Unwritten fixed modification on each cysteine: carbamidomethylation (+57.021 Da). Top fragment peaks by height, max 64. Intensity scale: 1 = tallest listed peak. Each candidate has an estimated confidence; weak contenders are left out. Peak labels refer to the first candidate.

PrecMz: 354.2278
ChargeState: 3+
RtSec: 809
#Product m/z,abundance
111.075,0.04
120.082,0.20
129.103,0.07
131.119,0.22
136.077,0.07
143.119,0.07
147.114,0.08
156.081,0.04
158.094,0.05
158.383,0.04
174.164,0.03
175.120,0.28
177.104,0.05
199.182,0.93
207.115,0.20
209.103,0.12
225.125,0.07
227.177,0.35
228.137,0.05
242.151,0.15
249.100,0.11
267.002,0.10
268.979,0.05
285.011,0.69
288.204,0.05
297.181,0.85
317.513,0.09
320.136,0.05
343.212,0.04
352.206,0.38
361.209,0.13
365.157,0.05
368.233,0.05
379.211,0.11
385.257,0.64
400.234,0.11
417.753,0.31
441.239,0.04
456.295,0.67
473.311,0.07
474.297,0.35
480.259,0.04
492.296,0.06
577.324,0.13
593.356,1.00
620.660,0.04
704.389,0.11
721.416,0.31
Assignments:
158.094: y1-NH3
175.120: y1
199.182: a2
209.103: int. HA
227.177: b2
242.151: int. LQ
288.204: y2
297.181: y5 2+
361.209: y6 2+
368.233: y3-NH3
379.211: int. LQH
385.257: y3
417.753: y7 2+
456.295: y4
474.297: y8 2+
492.296: int. LLQH
593.356: y5
704.389: y6-NH3
721.416: y6
Assignment: LLLQHAPLR
Reliability: 99%
Not ruled out: none
Modified residues: none; Elemental formula: C49H85N15O11; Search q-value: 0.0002; Protein: Testis-expressed protein 10 (TEX10, Q9NXF1); Protein's organism: Homo sapiens; Observed mass: 1059.662 Da

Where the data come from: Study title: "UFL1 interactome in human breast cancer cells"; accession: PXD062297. The sample was prepared from Homo sapiens. Recorded for this sample: strain: MDA-MB-231; material: cells; genotype: stable expression of Flag-UFL1; treatment: MG132; anti-Flag pull-down of Flag-UFL1; time: 6 h MG132; extract: anti-Flag immunoprecipitate, in-gel tryptic digest. The enzyme used for digestion was trypsin. The measurements used Q Exactive as the mass spectrometer and HCD for fragmentation.